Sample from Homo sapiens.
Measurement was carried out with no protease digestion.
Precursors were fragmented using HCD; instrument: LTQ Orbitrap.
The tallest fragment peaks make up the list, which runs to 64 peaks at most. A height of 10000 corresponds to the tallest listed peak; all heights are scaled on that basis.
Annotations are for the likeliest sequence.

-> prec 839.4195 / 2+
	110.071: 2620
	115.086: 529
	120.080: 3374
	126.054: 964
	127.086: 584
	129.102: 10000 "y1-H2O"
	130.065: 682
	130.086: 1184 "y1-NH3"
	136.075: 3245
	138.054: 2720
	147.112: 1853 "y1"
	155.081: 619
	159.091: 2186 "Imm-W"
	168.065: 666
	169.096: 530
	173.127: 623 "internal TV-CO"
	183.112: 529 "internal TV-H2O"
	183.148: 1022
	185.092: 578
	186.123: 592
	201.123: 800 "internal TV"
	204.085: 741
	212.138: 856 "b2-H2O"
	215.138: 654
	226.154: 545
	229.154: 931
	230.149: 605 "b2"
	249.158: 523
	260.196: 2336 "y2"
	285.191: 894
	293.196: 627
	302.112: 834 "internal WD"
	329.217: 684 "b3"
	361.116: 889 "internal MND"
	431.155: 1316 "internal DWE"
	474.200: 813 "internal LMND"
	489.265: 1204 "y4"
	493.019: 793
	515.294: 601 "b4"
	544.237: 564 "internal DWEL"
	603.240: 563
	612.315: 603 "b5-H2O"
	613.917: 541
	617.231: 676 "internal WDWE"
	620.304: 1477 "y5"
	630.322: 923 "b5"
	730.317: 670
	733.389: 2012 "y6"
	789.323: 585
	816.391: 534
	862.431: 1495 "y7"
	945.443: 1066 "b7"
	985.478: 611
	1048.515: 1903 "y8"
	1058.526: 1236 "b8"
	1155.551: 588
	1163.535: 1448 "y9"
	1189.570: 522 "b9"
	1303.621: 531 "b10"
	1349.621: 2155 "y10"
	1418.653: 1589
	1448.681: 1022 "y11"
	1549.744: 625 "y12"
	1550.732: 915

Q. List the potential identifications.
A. KTVWDWELMNDIK - 99%

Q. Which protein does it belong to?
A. Endoplasmin (HSP90B1, P14625), residues 328 to 340.

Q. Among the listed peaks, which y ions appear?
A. y1, y2, y4, y5, y6, y7, y8, y9, y10, y11 and y12.

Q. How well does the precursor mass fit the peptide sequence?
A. Theory gives m/z 839.4189; the error is then +0.7 ppm.